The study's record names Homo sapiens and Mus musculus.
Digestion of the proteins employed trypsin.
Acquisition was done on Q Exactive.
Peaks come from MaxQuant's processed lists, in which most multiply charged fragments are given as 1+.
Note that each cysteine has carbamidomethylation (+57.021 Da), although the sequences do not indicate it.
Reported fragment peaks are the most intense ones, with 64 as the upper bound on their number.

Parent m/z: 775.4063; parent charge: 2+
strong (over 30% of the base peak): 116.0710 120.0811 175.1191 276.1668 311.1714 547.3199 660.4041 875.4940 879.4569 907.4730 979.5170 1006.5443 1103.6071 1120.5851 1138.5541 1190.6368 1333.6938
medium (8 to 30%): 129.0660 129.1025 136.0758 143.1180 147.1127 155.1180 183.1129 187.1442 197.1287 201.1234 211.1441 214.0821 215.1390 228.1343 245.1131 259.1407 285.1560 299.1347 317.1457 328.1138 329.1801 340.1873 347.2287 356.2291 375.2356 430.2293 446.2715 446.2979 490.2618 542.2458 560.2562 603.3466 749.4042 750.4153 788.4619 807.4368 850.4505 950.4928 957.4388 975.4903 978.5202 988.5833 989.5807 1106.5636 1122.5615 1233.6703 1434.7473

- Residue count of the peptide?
  15 amino acid residues.

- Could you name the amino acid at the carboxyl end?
  K = lysine.

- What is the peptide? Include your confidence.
  TSQLNVGTSTDVSLK - near certain, 99%

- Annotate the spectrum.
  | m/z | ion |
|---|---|
| 129.1025 | y1-H2O |
| 147.1127 | y1 |
| 299.1347 | b3-H2O |
| 311.1714 | int. SQL-H2O |
| 317.1457 | b3 |
| 329.1801 | int. SQL |
| 347.2287 | y3 |
| 430.2293 | b4 |
| 446.2979 | y4 |
| 749.4042 | y7 |
| 850.4505 | y8 |
| 907.4730 | y9 |
| 1006.5443 | y10 |
| 1120.5851 | y11 |
| 1233.6703 | y12 |

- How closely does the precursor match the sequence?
  We calculate m/z 775.4070, so the error is -0.9 ppm.

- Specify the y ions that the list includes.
  y1, y3, y4, y7, y8, y9, y10, y11 and y12.

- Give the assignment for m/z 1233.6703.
  The peak at m/z 1233.6703 comes from y12, that is, the last 12 residues (LNVGTSTDVSLK), charge 1+.